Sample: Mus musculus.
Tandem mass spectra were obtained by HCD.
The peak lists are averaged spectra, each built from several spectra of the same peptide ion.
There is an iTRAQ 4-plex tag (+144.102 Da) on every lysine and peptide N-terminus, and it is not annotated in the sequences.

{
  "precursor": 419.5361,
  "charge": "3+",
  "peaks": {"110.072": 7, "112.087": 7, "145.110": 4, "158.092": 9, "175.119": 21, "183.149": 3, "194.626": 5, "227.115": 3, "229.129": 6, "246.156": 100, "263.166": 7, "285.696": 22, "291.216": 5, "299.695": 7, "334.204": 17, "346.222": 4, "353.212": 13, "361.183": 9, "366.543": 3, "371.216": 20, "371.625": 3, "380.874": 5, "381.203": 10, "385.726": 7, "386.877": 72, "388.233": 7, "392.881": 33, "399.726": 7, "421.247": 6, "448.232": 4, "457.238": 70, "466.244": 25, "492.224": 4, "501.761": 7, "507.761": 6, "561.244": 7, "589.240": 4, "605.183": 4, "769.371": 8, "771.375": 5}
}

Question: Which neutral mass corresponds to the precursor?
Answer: First m/z − 1.00728, then × 3: 1255.586 Da.

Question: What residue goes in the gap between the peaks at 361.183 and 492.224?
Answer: A gap of 131.041 fits methionine (M), residue mass 131.040.

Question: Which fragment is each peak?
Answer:
m/z 112.087: imm. R-NH3
m/z 145.110: cleaved tag
m/z 158.092: y1-NH3
m/z 175.119: y1
m/z 194.626: b2(2+)
m/z 229.129: y2-NH3
m/z 246.156: y2
m/z 299.695: b4(2+)
m/z 334.204: b5-H3PO4(2+)
m/z 361.183: y3
m/z 371.216: b2-NH3
m/z 386.877: precursor-H3PO4(3+)
m/z 399.726: b6-H3PO4(2+)
m/z 457.238: b7-H3PO4(2+)
m/z 492.224: y4
m/z 561.244: y5-H3PO4
m/z 771.375: y7-H3PO4

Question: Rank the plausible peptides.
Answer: SRPLS[Phospho]MDAR [very high, 99%]